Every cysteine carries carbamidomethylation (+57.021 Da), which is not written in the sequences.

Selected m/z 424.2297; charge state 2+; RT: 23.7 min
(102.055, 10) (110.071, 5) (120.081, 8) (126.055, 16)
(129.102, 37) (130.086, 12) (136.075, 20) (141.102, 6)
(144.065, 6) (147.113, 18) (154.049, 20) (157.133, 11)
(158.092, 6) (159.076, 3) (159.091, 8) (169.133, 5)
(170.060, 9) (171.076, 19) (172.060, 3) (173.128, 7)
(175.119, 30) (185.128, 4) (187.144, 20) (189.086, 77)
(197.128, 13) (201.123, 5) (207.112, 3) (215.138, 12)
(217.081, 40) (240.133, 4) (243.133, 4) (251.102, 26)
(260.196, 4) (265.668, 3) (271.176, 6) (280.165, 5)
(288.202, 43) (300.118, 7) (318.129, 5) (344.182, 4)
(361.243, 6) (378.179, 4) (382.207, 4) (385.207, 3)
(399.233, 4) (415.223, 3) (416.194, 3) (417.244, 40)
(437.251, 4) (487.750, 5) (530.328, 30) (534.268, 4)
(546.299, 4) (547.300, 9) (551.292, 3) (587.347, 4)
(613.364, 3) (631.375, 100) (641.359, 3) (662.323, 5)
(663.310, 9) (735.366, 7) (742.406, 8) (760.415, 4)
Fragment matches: 175.12: y1 +R; 288.20: y2 +I; 417.24: y3 +E; 530.33: y4 +I; 265.67: y4++; 631.38: y5 +T; 760.42: y6 +E; 217.08: b2 +SE; 318.13: b3 +T; 158.09: y1-NH3; 271.18: y2-NH3; 399.23: y3-H2O; 613.36: y5-H2O; 742.41: y6-H2O; 300.12: b3-H2O; 189.09: a2; 415.22: precursor-H2O++; 187.14: TI-CO internal; 197.13: TI-H2O internal; 215.14: TI internal; 243.13: IE internal; 344.18: ETI internal; 102.06: immonium E
Top hit: SETIEIR (very likely, 90%); else SETLELR (long shot, 10%)
Mass alone cannot separate the I and L versions.
Modified residues: none; Formula: C35H62N10O14; Monoisotopic mass: 846.4447 Da; Error: +0.2 ppm; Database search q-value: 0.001; Stretches of unproven order: none

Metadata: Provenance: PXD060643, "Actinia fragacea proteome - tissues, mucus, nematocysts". Taxonomy: Actinia fragacea. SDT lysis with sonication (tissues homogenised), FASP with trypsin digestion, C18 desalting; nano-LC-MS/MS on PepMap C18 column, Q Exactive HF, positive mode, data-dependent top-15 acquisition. The peptides result from digestion with trypsin. Instrument used: Q Exactive HF.